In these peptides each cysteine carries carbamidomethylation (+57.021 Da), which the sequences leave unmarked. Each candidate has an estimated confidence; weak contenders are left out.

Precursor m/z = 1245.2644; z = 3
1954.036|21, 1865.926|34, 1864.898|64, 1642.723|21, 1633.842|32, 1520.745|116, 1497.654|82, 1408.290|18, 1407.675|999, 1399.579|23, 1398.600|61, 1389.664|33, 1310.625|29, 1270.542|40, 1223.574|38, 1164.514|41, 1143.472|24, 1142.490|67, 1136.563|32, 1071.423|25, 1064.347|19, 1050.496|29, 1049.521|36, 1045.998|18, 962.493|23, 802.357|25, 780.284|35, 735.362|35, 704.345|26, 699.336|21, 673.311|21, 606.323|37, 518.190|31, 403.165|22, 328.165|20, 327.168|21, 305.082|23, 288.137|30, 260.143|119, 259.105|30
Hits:
1. (+27.99)-M(+15.99)LDDFDKYAQQVSGNIGSSLIPSSSSGGIETFNPK - very low
Precursor neutral mass: 3732.771 Da
Ion assignments: 1407.675 = y14, 1520.745 = y15, 1864.898 = y19, 1223.574 = y12, 606.323 = y5, 1049.521 = y10, 735.362 = y6, 1389.664 = y14-H2O, 1136.563 = y11, 1633.842 = y16, 259.105 = internal-SGN, 1310.625 = y13, 704.345 = y14^2, 1143.472 = b9, 962.493 = y9, 1399.579 = b11, 1642.723 = b14

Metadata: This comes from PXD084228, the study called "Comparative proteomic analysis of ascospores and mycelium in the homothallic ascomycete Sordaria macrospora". Organism(s): Sordaria macrospora. Mycelium (liquid SWG, 4 days) or ascospores (solid SWG, 9-12 days) ground in liquid nitrogen, lysed; 12% SDS-PAGE lanes cut into 6 slices, in-gel digestion, C18 STAGE tips; nanoLC C18 on Q Exactive HF, data-dependent top-10 HCD. Experimental condition: genotype: wild type; medium: SWG medium. Proteolysis was carried out with trypsin. How were the spectra acquired? On Q Exactive HF, using HCD.